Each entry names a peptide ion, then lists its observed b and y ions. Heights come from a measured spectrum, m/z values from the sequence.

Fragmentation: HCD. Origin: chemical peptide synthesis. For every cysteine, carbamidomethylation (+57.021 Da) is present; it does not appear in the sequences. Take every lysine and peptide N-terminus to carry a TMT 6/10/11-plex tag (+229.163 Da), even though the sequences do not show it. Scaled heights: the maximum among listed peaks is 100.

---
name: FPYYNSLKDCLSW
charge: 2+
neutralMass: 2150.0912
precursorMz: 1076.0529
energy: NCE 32
mz_array: [377.239, 793.935, 873.950, 930.492, 974.008, 736.421, 637.355, 887.937, 1037.529, 474.291, 800.418, 914.461, 1001.493, 1237.645, 1774.867, 1114.577, 1150.613]
intensity_array: [100, 42, 21, 18, 15, 12, 9, 9, 9, 6, 6, 6, 6, 6, 6, 3, 3]
assignment: ["b1+", "b9++", "b10++", "b11++", "b12++", "b8++", "b3+", "y12++", "y6+", "b2+", "b4+", "b5+", "b6+", "y8+", "y12+", "b7+", "y7+"]

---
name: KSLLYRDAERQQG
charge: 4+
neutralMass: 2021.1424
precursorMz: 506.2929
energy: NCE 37
mz_array: [450.818, 394.276, 512.305, 445.611, 564.338, 688.337, 532.349, 337.734, 488.258, 803.364, 407.269, 718.368, 294.218, 607.025, 469.290, 618.310, 767.953, 204.098, 561.768, 332.156, 674.852, 480.236]
intensity_array: [100, 73, 58, 49, 30, 29, 24, 23, 21, 18, 15, 15, 13, 12, 10, 10, 8, 5, 4, 3, 3, 2]
assignment: ["b4++", "b3++", "b9+++", "b7+++", "b10+++", "y6+", "b5++", "b2++", "y4+", "y7+", "b6+++", "y12++", "b1++", "b11+++", "b8+++", "y10++", "b9++", "y2+", "y9++", "y3+", "y11++", "y8++"]

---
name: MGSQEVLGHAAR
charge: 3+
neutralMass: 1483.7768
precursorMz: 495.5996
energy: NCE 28
mz_array: [511.274, 624.358, 762.365, 633.323, 312.682, 861.434, 227.630, 454.252, 256.140, 505.264, 723.426, 317.193, 362.217, 418.232, 175.119, 852.469, 246.156, 1031.539, 361.211, 584.803, 974.518, 426.738, 620.321, 655.840]
intensity_array: [100, 70, 65, 29, 26, 25, 20, 20, 19, 17, 14, 13, 12, 6, 5, 5, 4, 4, 3, 3, 3, 2, 2, 1]
assignment: ["y5+", "y6+", "b5+", "b4+", "y6++", "b6+", "y4++", "y4+", "y5++", "b3+", "y7+", "y3+", "y7++", "b2+", "y1+", "y8+", "y2+", "b8+", "b1+", "b9++", "b7+", "y8++", "b10++", "b11++"]

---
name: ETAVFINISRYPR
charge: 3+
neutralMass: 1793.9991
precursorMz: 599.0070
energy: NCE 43
mz_array: [630.366, 531.298, 175.119, 777.434, 460.260, 272.172, 359.213, 435.235, 678.368, 583.327, 668.380, 718.904, 890.518, 905.495, 396.230, 453.251, 509.793, 680.893, 339.688, 632.862, 791.452, 810.951, 1165.648]
intensity_array: [100, 90, 80, 44, 25, 24, 18, 14, 8, 7, 7, 7, 6, 6, 4, 4, 4, 4, 3, 3, 3, 3, 3]
assignment: ["b4+", "b3+", "y1+", "b5+", "b2+", "y2+", "b1+", "y3+", "y5+", "y9++", "y11++", "y12++", "b6+", "y7+", "y6++", "y7++", "y8++", "b10++", "y5++", "y10++", "y6+", "b12++", "y9+"]